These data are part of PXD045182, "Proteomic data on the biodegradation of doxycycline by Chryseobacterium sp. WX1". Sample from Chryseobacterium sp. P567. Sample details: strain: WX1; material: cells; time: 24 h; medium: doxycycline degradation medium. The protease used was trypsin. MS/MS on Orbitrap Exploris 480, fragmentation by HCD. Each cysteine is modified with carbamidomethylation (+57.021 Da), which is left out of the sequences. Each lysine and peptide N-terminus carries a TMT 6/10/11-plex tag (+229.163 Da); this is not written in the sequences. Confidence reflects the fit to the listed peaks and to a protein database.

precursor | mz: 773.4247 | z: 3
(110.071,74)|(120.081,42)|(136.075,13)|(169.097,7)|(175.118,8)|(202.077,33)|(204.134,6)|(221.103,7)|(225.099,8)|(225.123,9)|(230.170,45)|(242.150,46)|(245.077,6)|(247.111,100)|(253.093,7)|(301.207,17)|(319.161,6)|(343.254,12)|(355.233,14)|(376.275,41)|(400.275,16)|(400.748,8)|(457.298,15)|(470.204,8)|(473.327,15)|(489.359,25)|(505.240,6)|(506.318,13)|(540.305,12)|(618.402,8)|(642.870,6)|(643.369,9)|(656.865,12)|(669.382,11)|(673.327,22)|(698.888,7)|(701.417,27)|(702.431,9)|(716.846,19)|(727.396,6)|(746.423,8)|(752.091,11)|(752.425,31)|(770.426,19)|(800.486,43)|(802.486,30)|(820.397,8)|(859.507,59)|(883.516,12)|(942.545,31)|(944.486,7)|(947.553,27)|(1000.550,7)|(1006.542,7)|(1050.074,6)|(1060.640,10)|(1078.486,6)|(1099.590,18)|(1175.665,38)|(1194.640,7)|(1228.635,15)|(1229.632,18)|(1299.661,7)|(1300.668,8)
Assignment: AVGPFVFIDHM[+15.9949]GPSELK - 99%
PTMs: oxidation on M11
Chemical formula: C102[13C]8H170N22[15N]2O28S
Theoretical neutral mass: 2317.2546 Da
Precursor mass error: -1.0 ppm
Share of listed intensity explained: 50%
Bond coverage: 14 of 16
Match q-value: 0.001
Residues whose order the peaks leave open: P4-F5, P13-S14
Peak identities:
(110.071,74) imm(H)|(120.081,42) imm(F)|(136.075,13) n/a|(169.097,7) n/a|(175.118,8) n/a|(202.077,33) n/a|(204.134,6) n/a|(221.103,7) n/a|(225.099,8) internal DH-CO|(225.123,9) n/a|(230.170,45) cleaved tag|(242.150,46) n/a|(245.077,6) n/a|(247.111,100) n/a|(253.093,7) internal DH|(301.207,17) b1|(319.161,6) n/a|(343.254,12) n/a|(355.233,14) n/a|(376.275,41) y1|(400.275,16) b2|(400.748,8) n/a|(457.298,15) b3|(470.204,8) n/a|(473.327,15) n/a|(489.359,25) y2|(505.240,6) n/a|(506.318,13) n/a|(540.305,12) n/a|(618.402,8) y3|(642.870,6) n/a|(643.369,9) n/a|(656.865,12) b10++|(669.382,11) n/a|(673.327,22) n/a|(698.888,7) n/a|(701.417,27) b5|(702.431,9) n/a|(716.846,19) n/a|(727.396,6) n/a|(746.423,8) n/a|(752.091,11) p-CH4SO+++|(752.425,31) n/a|(770.426,19) n/a|(800.486,43) b6|(802.486,30) y5|(820.397,8) n/a|(859.507,59) y6|(883.516,12) n/a|(942.545,31) y7-CH4SO|(944.486,7) n/a|(947.553,27) b7|(1000.550,7) n/a|(1006.542,7) y7|(1050.074,6) n/a|(1060.640,10) b8|(1078.486,6) n/a|(1099.590,18) n/a|(1175.665,38) b9|(1194.640,7) n/a|(1228.635,15) n/a|(1229.632,18) n/a|(1299.661,7) n/a|(1300.668,8) n/a